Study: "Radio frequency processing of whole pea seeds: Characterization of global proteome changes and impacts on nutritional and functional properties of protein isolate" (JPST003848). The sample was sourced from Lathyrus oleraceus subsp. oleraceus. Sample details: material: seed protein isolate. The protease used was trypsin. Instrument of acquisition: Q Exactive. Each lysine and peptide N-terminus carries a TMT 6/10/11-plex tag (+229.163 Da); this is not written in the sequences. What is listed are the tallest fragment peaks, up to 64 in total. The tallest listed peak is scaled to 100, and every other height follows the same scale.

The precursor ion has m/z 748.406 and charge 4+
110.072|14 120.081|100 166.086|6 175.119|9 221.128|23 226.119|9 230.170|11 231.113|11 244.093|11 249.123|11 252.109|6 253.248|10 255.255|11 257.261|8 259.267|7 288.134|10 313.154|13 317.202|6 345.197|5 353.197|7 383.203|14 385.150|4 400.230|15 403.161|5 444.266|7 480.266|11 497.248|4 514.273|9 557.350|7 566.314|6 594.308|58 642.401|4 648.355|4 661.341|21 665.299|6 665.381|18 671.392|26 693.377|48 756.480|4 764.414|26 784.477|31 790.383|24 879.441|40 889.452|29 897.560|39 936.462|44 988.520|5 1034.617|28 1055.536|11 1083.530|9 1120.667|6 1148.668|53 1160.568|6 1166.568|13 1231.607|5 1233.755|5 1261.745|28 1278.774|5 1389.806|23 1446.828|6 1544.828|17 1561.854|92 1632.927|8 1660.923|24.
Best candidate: DVLNILHNLQGDVVAGDVVEFNPQR [99%]
Formula: C129[13C]4H213N36[15N]O41
Intensity explained: 62%
Bond coverage: 22 of 24
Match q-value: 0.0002
Organism: Pisum sativum
Peak identities:
110.07  imm. H
120.08  imm. F
175.12  y_1
226.12  int PQ
230.17  whole tag
244.09  int AGD
252.11  int HN
317.20  a_1
345.20  b_1
383.20  y_3-NH3
400.23  y_3
444.27  b_2
497.25  y_4-NH3
514.27  y_4
557.35  b_3
661.34  y_5
671.39  b_4
756.48  a_5
784.48  b_5
790.38  y_6
889.45  y_7
897.56  b_6
988.52  y_8
1034.62  b_7
1120.67  a_8
1148.67  b_8
1160.57  y_10
1231.61  y_11
1233.76  a_9
1261.75  b_9
1389.81  b_10
1446.83  b_11
1544.83  b_12-NH3
1561.85  b_12
1632.93  a_13
1660.92  b_13